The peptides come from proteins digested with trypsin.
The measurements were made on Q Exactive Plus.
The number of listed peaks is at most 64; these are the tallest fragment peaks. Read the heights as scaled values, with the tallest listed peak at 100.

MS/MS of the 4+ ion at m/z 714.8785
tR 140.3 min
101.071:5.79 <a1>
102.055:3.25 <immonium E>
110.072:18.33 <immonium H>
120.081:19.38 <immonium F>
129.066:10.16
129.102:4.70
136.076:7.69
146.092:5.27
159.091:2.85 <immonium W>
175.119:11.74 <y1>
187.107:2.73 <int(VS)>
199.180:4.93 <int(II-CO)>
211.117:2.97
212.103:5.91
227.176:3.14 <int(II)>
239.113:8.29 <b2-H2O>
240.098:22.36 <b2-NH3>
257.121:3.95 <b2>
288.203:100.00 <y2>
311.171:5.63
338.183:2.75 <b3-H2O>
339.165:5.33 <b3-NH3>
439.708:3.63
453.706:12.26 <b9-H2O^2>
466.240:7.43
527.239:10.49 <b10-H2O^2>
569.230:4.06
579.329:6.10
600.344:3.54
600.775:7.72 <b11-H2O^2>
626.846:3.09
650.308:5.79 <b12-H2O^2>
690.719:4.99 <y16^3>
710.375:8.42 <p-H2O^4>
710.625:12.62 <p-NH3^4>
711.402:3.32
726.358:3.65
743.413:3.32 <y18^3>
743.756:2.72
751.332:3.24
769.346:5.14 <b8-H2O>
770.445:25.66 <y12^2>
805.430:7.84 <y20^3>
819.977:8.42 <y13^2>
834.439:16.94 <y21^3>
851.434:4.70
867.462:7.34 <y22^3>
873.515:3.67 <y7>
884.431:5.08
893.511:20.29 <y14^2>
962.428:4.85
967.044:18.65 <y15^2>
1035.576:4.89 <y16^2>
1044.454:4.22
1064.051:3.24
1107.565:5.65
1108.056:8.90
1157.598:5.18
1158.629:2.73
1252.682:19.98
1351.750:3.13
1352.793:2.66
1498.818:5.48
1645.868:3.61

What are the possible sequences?
QQVSGEGTHFFVPWVQRPIIFDIR (prob. 99%)

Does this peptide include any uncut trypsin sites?
Count: 0.

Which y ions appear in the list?
y1, y2, y7, y12, y13, y14, y15, y16, y18, y20, y21 and y22.